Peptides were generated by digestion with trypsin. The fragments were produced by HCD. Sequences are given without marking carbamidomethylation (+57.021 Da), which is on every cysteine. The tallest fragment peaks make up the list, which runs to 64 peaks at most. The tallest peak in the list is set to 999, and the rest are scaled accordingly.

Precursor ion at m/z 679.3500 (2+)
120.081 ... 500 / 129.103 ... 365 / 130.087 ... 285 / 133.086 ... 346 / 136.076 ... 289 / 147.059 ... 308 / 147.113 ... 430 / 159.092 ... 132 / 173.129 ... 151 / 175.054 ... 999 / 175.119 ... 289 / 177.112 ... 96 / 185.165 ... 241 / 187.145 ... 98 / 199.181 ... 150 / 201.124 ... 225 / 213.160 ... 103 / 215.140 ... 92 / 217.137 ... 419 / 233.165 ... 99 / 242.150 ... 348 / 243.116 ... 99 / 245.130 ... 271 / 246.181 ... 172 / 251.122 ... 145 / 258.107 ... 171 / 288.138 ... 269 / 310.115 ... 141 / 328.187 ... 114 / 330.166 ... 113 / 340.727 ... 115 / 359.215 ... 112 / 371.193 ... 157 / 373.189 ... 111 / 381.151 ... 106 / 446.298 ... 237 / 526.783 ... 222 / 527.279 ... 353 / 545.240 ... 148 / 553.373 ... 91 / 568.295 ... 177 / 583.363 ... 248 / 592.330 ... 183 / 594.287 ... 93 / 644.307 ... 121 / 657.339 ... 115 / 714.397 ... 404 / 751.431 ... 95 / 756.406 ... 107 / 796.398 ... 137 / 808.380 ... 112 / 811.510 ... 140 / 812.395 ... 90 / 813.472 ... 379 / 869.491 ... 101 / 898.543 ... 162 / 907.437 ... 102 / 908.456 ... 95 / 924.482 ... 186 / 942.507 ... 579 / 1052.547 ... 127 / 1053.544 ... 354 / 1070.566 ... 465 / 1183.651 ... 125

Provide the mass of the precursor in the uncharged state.
1356.685 Da, the result of (m/z minus 1.00728) times 2.

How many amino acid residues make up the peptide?
Peptide length = 11 residues.

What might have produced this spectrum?
[Carbamyl]-MIQEVMHSLVK
Assignment confidence: firm, 99%
Not ruled out: none in contention

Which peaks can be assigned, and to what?
m/z 129.103: y1-H2O
m/z 130.087: y1-NH3
m/z 147.059: a1
m/z 147.113: y1
m/z 173.129: internal-SL-CO
m/z 175.054: b1
m/z 185.165: internal-LV-CO
m/z 201.124: internal-SL
m/z 213.160: internal-LV
m/z 242.150: internal-IQ
m/z 246.181: y2
m/z 258.107: internal-QE
m/z 288.138: b2
m/z 371.193: internal-IQE
m/z 446.298: y4
m/z 526.783: y9-H2O++
m/z 527.279: y9-NH3++
m/z 545.240: b4
m/z 592.330: y10++
m/z 644.307: b5
m/z 714.397: y6
m/z 813.472: y7
m/z 942.507: y8
m/z 1052.547: y9-H2O
m/z 1053.544: y9-NH3
m/z 1070.566: y9
m/z 1183.651: y10

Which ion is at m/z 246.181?
Ion: y2. m/z: 246.181. Corresponds to the last 2 residues (VK), charge 1+.

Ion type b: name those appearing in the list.
b1, b2, b4 and b5.

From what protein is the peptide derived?
Exocyst complex component 2 (EXOC2, Q96KP1), residues 505 to 515.